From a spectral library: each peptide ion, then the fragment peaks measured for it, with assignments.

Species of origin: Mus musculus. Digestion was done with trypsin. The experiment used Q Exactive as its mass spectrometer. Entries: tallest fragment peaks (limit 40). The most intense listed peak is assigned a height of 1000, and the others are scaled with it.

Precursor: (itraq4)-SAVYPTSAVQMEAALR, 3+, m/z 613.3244
<peaks>
136.076 / 109 imm(Y)
145.109 / 260 intact tag
171.121 / 133
175.119 / 270 y1
230.198 / 109
250.119 / 157
258.193 / 319
271.176 / 69 y2-NH3
288.203 / 78 y2
291.215 / 67
303.178 / 135 b2
359.206 / 120
359.240 / 71 y3
371.168 / 67
371.277 / 124
374.252 / 151 a3
400.708 / 79 y7-H2O++
402.247 / 668 b3
407.714 / 251
416.720 / 109
430.277 / 265 y4
450.247 / 81 y8-H2O++
456.257 / 171
521.284 / 108
537.316 / 175 a4
559.320 / 302 y5
565.310 / 1000 b4
680.318 / 84
690.361 / 464 y6
745.401 / 95 b6-H2O
800.409 / 123 y7-H2O
801.394 / 193 y7-NH3
818.419 / 523 y7
832.433 / 148 b7-H2O
866.398 / 126
903.470 / 93 b8-H2O
917.488 / 190 y8
921.482 / 61 b8
988.524 / 67 y9
1075.556 / 89 y10
</peaks>
Match confidence: 99%